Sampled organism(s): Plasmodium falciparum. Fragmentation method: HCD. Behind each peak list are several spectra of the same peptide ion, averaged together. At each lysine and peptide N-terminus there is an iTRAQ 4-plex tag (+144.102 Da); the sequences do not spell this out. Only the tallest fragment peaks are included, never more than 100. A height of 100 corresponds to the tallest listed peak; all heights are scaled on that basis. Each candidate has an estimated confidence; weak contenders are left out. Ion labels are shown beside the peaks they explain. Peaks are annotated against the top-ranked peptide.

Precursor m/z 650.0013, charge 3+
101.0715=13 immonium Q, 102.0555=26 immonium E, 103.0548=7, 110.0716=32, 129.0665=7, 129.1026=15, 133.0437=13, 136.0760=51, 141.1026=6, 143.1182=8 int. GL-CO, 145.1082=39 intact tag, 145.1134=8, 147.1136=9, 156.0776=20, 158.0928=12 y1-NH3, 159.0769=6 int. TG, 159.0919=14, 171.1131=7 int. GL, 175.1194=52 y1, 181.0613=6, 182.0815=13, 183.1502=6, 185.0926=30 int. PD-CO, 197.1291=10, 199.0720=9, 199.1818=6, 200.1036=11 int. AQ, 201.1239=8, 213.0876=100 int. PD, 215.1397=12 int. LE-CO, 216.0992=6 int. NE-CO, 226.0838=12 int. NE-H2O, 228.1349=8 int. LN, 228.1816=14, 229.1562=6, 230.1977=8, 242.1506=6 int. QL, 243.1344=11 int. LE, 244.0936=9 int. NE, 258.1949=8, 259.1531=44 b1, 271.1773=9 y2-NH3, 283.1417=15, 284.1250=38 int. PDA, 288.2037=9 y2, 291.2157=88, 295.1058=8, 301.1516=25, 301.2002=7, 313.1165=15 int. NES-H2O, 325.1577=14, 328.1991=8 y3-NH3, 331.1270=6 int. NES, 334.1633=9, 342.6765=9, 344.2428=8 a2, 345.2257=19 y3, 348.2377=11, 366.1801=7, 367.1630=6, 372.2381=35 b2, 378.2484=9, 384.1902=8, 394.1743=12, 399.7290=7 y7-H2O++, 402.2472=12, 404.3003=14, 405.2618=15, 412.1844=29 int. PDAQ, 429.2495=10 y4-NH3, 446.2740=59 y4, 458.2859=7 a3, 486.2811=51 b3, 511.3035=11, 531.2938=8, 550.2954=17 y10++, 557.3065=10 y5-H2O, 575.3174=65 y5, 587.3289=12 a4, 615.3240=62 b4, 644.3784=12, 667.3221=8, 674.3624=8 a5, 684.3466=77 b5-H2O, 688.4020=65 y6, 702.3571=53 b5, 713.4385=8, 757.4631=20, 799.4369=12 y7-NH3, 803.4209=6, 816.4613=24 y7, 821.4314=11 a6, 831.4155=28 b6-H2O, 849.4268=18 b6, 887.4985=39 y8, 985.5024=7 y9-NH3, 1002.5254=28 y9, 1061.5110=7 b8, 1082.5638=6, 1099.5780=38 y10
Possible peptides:
* NLNESFPDAQLETGLR (0.99)
Modifications: only the fixed ones
Elemental formula: C81[13C]3H134N23[15N]O29
Calculated monoisotopic mass: 1946.9820 Da
Bond coverage: 15 of 15
Order not fixed by the main ion series: none